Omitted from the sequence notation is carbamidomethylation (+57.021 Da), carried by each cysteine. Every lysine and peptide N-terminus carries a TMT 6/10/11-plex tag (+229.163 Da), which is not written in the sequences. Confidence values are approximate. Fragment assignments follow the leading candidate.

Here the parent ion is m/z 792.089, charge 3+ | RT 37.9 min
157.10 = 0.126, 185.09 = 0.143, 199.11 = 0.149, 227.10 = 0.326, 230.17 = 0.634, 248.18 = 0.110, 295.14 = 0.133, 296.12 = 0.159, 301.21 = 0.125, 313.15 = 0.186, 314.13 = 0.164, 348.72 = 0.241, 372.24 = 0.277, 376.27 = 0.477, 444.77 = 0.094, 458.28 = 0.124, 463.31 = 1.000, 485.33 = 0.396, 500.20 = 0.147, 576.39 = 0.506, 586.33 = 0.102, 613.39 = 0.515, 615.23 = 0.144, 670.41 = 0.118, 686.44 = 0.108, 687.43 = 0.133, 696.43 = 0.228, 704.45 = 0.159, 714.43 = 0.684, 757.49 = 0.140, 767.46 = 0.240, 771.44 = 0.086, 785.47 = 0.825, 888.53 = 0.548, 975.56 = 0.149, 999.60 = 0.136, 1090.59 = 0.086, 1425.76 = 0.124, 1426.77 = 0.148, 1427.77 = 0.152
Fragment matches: 157.10 -> internal-SP-CO, 185.09 -> internal-SP, 199.11 -> internal-PE-CO, 227.10 -> internal-PE, 230.17 -> tag ion, 295.14 -> internal-PSQ-H2O, 296.12 -> internal-PES-H2O, 301.21 -> b1+, 313.15 -> internal-PSQ, 314.13 -> internal-PES, 372.24 -> b2+, 376.27 -> y1+, 444.77 -> y6++, 463.31 -> y2+, 485.33 -> b3+, 500.20 -> internal-PESAD, 576.39 -> y3+, 613.39 -> b4+, 615.23 -> internal-PESADD, 686.44 -> y4-H2O+, 687.43 -> y4-NH3+, 696.43 -> b5-H2O+, 704.45 -> y4+, 714.43 -> b5+, 767.46 -> b6-H2O+, 785.47 -> b6+, 888.53 -> y6+, 975.56 -> y7+, 1090.59 -> y8+
Leading candidate: AALQTAPESADDSPSQLSK
How sure: confident
PTMs: only the fixed ones
Elemental formula: C95[13C]8H170N24[15N]2O37
Theoretical neutral mass: 2373.2429 Da
Cleavages seen: 13 of 18
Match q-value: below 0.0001
Species: Homo sapiens
Precursor neutral mass: 2373.245 Da
Order not shown by the fragments: P7-D11, P14-S15

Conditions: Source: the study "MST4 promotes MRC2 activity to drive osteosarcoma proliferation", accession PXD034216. In terms of species, the sample is from Homo sapiens. Experimental condition: strain: SaOS-2; material: osteosarcoma cells; tmt mix: MST4 overexpression and empty vector control, three replicates each. The sample was digested using trypsin. Instrument: Orbitrap Fusion, HCD.